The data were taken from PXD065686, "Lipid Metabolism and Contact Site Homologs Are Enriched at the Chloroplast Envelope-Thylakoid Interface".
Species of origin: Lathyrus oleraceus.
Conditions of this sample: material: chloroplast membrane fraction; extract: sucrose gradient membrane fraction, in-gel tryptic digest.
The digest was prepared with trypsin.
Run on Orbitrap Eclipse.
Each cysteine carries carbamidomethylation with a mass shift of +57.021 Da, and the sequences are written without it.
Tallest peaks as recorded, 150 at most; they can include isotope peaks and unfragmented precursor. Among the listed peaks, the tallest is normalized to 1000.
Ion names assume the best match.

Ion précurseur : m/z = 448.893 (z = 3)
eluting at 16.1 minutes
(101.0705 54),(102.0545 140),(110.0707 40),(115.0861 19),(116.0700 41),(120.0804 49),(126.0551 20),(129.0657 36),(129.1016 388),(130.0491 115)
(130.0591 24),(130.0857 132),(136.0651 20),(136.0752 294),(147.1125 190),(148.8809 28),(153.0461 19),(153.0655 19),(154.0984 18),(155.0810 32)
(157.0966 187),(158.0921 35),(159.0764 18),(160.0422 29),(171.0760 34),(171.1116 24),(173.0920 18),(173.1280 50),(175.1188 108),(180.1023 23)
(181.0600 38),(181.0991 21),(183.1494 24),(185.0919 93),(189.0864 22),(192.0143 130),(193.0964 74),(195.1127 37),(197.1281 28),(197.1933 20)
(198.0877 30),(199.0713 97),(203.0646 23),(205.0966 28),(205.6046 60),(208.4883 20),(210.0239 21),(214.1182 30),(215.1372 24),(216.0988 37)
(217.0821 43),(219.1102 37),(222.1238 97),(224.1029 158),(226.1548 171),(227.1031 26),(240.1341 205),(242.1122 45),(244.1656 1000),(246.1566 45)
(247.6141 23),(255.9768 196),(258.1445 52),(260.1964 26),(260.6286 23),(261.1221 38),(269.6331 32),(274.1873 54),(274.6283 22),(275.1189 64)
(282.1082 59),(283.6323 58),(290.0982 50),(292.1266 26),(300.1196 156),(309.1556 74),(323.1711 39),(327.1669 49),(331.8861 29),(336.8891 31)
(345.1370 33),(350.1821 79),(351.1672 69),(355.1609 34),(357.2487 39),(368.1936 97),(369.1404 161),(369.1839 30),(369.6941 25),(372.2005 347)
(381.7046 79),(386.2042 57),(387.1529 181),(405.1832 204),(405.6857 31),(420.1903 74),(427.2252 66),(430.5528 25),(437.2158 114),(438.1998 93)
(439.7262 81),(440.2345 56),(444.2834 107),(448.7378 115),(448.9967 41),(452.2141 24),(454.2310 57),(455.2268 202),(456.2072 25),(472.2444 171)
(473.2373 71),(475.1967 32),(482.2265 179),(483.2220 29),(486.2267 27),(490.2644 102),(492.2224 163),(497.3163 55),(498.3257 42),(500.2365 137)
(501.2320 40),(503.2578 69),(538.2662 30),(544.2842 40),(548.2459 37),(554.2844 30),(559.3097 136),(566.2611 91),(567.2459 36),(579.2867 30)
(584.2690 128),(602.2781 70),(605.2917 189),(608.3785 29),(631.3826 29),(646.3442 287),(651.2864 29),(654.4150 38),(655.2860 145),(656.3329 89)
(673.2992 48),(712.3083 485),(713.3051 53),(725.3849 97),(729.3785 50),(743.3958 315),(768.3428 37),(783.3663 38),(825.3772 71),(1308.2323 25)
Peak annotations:
ion	m/z
y1 +K	147.1125
y2 +P	244.1656
y3 +I	357.2487
y4 +S	444.2834
y5 +D	559.3097
y6 +S	646.3442
y7 +P	743.3958
y7^2+	372.2005
b2 +EK	258.1445
b3 +Q	386.2042
b4 +S	473.2373
b5 +E	602.2781
y1-H2O	129.1016
y1-NH3	130.0857
y2-H2O	226.1548
y7-H2O	725.3849
b2-H2O	240.1341
b3-H2O	368.1936
b3-NH3^2+	185.0919
b4-H2O	455.2268
b4-NH3	456.2072
b5-H2O	584.2690
b7-H2O	768.3428
a1	102.0545
internal PSD-H2O	282.1082
internal SDS	290.0982
internal PSD	300.1196
internal PSDS	387.1529
internal PSDSI	500.2365
immonium Q	101.0705
Sequence: EKQSEPSDSIPK (confidence 0.99)
Monoisotopic mass: 1343.6569 Da; Intensity explained: 41%; Cleavages seen: 10 of 11; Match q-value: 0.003; Source protein: Protein LOW PSII ACCUMULATION 2, chloroplastic (KIW84_074774, A0A9D4ZYK2); Taxon: Pisum sativum; Neutral mass: 1343.657 Da; Peptide ends: one end was not made by the enzyme; Order taken from the database: E1-K2